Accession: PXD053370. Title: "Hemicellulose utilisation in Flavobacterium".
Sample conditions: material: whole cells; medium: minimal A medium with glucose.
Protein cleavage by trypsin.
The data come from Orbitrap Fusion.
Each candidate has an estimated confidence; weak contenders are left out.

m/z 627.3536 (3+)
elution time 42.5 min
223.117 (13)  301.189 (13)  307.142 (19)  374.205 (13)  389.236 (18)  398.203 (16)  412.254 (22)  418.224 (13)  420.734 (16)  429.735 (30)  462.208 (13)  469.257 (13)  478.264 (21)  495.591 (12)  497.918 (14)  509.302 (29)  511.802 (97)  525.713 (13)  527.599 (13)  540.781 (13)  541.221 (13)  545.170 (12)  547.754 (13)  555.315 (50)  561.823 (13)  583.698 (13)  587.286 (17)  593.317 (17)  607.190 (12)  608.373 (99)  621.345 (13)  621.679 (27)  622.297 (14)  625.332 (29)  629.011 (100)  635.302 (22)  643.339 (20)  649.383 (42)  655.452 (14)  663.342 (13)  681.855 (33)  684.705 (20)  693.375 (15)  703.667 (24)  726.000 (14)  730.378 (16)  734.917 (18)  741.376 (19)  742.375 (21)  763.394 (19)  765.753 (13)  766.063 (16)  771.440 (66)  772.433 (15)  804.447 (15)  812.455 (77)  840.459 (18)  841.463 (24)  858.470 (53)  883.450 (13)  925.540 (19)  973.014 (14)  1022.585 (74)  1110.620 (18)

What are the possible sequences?
KSPVPVYSPLYFIEIK
P(correct): 0.99

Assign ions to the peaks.
mz,ion
389.236,y3
649.383,y5
812.455,y6
925.540,y7
1022.585,y8
511.802,y8(2+)
555.315,y9(2+)
734.917,y12(2+)
412.254,b4
509.302,b5
608.373,b6
771.440,b7
858.470,b8
429.735,b8(2+)
478.264,b9(2+)
840.459,b8-H2O
420.734,b8-H2O(2+)
469.257,b9-H2O(2+)
621.345,precursor-H2O(3+)
621.679,precursor-NH3(3+)
374.205,int. PLY
643.339,int. PVPVYS
763.394,int. PLYFIE

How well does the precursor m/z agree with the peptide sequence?
theoretical_mz=627.3571; error=-5.6 ppm.